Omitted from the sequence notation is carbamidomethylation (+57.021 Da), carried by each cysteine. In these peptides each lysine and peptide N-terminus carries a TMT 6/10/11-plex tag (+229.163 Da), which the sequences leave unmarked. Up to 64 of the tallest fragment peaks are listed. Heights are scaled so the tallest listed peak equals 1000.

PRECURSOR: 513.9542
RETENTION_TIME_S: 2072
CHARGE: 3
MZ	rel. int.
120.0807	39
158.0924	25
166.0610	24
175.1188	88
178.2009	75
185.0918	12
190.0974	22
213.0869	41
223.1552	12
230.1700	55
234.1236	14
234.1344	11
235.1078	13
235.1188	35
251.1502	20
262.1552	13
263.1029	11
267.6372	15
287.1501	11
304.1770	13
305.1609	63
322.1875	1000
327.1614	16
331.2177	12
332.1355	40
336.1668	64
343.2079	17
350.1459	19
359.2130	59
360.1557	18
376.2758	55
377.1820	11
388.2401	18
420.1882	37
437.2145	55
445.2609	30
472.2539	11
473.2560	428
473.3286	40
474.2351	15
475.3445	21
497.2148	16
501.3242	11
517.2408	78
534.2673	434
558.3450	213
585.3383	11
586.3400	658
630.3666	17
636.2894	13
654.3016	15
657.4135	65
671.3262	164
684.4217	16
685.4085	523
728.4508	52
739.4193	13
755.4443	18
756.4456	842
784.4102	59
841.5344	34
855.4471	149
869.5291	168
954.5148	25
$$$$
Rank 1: ENLVAIHPDFR
Confidence in the match: high, 99%
Modifications: only the fixed ones
Chemical formula: C67[13C]4H111N18[15N]O19
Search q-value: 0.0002
Order taken from the database: none
Interpreted peaks: 175.12 = y(1), 322.19 = y(2), 437.21 = y(3), 534.27 = y(4), 267.64 = y(4)++, 671.33 = y(5), 336.17 = y(5)++, 784.41 = y(6), 855.45 = y(7), 954.51 = y(8), 359.21 = b(1), 473.26 = b(2), 586.34 = b(3), 685.41 = b(4), 756.45 = b(5), 869.53 = b(6), 158.09 = y(1)-NH3, 304.18 = y(2)-H2O, 305.16 = y(2)-NH3, 420.19 = y(3)-NH3, 517.24 = y(4)-NH3, 654.30 = y(5)-NH3, 327.16 = y(5)-H2O++, 739.42 = b(5)-NH3, 331.22 = a(1), 445.26 = a(2), 558.35 = a(3), 657.41 = a(4), 728.45 = a(5), 841.53 = a(6), 185.09 = int(PD-CO), 213.09 = int(PD), 223.16 = int(IH-CO), 235.11 = int(DF-CO), 235.12 = int(HP), 251.15 = int(IH), 263.10 = int(DF), 350.15 = int(HPD), 360.16 = int(PDF), 497.21 = int(HPDF), 120.08 = Imm-F, 230.17 = tag ion

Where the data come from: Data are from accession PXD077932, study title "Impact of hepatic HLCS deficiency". The sample under study is from Mus musculus. Recorded for this sample: run type: fraction series; material: liver; genotype: Hlcs floxed; time: 24 h fasted; tmt mix: eGFP-injected control and iCre-injected Hlcs liver knockout; fraction: 1. The enzyme used for digestion was trypsin. Spectra were recorded on Orbitrap Fusion Lumos using HCD fragmentation.